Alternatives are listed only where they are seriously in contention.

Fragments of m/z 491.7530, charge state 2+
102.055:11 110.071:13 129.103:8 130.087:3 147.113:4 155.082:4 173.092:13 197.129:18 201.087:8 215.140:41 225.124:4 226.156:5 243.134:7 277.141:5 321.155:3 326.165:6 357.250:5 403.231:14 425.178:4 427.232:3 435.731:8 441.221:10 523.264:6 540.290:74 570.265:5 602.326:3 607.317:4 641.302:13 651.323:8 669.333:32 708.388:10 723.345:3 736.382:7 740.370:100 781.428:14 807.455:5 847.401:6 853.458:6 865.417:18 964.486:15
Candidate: ELAEHREV - very strong, 99%
Mods: none
Monoisotopic mass: 981.4880 Da
Mass error: +3.5 ppm
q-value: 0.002
Source protein: Mitoguardin 1 (MIGA1, Q8NAN2)
Residues: 332-339
Observed mass: 981.491 Da
Assigned peaks:
102.055 11 a1+
110.071 13 imm. H
129.103 8 unassigned
130.087 3 unassigned
147.113 4 unassigned
155.082 4 unassigned
173.092 13 int(AE-CO)
197.129 18 unassigned
201.087 8 int(AE)
215.140 41 a2+
225.124 4 b2-H2O+
226.156 5 unassigned
243.134 7 b2+
277.141 5 unassigned
321.155 3 unassigned
326.165 6 y5-H2O++
357.250 5 unassigned
403.231 14 y3+
425.178 4 unassigned
427.232 3 y7++
435.731 8 unassigned
441.221 10 unassigned
523.264 6 y4-NH3+
540.290 74 y4+
570.265 5 unassigned
602.326 3 unassigned
607.317 4 unassigned
641.302 13 unassigned
651.323 8 y5-H2O+
669.333 32 y5+
708.388 10 unassigned
723.345 3 y6-NH3+
736.382 7 b6+
740.370 100 y6+
781.428 14 unassigned
807.455 5 unassigned
847.401 6 b7-H2O+
853.458 6 y7+
865.417 18 b7+
964.486 15 unassigned

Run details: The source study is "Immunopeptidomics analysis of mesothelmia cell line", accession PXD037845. The biological source of the sample is Homo sapiens. The spectra come from peptides that were not subjected to protease digestion. Instrument: Orbitrap Fusion.